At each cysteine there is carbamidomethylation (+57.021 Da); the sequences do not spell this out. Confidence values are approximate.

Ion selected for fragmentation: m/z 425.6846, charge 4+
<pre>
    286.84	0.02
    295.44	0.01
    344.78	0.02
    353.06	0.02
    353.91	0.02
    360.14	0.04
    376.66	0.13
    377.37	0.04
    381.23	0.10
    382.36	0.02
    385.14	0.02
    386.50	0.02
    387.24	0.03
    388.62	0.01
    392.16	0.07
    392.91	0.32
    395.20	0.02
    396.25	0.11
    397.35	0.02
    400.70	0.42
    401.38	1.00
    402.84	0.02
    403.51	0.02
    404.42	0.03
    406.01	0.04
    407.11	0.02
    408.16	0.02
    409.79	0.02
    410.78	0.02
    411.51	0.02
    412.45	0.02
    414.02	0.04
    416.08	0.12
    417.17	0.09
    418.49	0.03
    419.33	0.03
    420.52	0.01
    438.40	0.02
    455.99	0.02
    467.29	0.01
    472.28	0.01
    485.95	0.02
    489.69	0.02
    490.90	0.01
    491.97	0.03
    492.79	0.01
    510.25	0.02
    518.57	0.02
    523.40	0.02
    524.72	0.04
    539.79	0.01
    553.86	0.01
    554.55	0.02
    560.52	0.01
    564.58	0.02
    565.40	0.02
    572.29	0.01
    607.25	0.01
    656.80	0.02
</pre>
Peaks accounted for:
m/z 395.20: y7++
m/z 401.38: parent-H3PO4++++
Candidate peptides: {"DQDAGS(+79.97)EQAKDSLQK": "good, 90%", "DQDAGSEQAKDS(+79.97)LQK": "speculative, 10%"}
Positional isomers that this scan does not fully resolve.
Modifications: phosphorylation on S6 | Monoisotopic mass: 1698.7098 Da | Share of listed intensity explained: 30% | Bonds covered: 1 of 14 | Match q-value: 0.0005 | From protein: Pappalysin 2 (Pappa2, E9PZ87) | Location: 1246-1260 | Precursor neutral mass: 1698.709 Da | Order taken from the database: D1-Q8, A9-K15

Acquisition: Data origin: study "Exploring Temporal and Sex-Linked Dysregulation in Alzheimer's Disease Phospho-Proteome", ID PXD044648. The analysed material came from Mus musculus. Sample conditions: material: hippocampus; time: 9 months of age; extract: TiO2-enriched phosphopeptides. The proteins had been digested by trypsin. Precursors were fragmented using CID; instrument: LTQ Orbitrap Elite. Fragment tolerance: 0.5 m/z.